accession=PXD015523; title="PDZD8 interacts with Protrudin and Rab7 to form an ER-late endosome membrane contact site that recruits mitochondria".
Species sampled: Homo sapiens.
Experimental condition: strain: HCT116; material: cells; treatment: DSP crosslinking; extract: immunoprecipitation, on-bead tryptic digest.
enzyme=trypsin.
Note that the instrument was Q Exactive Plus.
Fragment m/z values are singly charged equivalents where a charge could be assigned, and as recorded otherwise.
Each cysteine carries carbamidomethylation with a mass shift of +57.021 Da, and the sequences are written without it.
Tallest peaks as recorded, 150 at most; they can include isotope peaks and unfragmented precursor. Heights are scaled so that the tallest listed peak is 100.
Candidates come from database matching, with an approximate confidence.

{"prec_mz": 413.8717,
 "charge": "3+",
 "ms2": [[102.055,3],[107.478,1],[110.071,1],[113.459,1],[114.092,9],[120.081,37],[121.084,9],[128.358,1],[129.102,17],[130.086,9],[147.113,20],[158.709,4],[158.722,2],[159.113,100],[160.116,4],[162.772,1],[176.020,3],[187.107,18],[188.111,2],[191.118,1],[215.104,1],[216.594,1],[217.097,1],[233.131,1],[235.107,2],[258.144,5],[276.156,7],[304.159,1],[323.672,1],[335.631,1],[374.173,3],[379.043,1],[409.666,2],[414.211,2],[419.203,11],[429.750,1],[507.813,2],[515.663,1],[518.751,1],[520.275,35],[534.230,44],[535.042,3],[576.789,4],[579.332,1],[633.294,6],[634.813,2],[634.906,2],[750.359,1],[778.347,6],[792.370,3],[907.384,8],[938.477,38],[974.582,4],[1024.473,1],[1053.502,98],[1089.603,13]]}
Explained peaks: 159.11 -> a2, 1053.50 -> y8, 534.23 -> int(DFRD), 938.48 -> y7, 120.08 -> imm. F, 520.28 -> y4, 147.11 -> y1, 187.11 -> b2, 129.10 -> y1-H2O, 419.20 -> int(DFR), 130.09 -> y1-NH3, 121.08 -> imm. F M+1, 276.16 -> y2, 258.14 -> y2-H2O, 576.79 -> y9(2+), 160.12 -> a2 M+1, 102.06 -> imm. E, 374.17 -> int(PFE), 188.11 -> b2 M+1, 215.10 -> int(VD)
Shortlist:
  SVDFRDPFEK, probability 99%
Mods: none | Elemental formula: C56H82N14O18 | Calculated mass: 1238.5932 Da | Error: +0.1 ppm | Share of listed intensity explained: 82% | Bonds covered: 6 of 9 | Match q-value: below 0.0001 | Organism: Homo sapiens | Measured neutral mass: 1238.593 Da | Order not shown by the fragments: F4-D6, P7-F8